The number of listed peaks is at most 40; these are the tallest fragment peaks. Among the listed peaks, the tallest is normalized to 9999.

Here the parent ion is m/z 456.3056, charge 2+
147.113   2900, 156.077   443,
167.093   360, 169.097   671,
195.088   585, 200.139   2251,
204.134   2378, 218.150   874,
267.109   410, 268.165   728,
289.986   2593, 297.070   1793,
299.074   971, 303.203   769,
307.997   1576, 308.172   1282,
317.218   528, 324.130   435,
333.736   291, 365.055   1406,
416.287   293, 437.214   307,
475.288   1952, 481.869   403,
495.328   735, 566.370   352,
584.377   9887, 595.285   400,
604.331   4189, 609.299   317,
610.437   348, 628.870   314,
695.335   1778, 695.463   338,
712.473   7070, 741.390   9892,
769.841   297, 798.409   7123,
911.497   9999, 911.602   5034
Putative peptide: AKKPAVVAK, probability 99%
Modifications: none
Formula: C42H78N12O10
Calculated monoisotopic mass: 910.5964 Da
Precursor error: +0.3 ppm
Assignments: 584.377 [y_6] | 712.473 [y_7] | 911.602 [prec] | 147.113 [y_1] | 200.139 [b_2] | 218.150 [y_2] | 268.165 [PAV internal] | 317.218 [y_3] | 416.287 [y_4]

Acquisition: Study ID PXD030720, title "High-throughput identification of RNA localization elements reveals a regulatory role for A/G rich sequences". Sample species: Mus musculus. Sample details: material: RNA pull-down eluate from differentiated neuronal cell lysate; extract: desthiobiotinylated RNA affinity purification. The protease used was trypsin. The instrument was Q Exactive HF. Processing: isotope clusters collapsed and converted to charge 1; other peaks left as measured.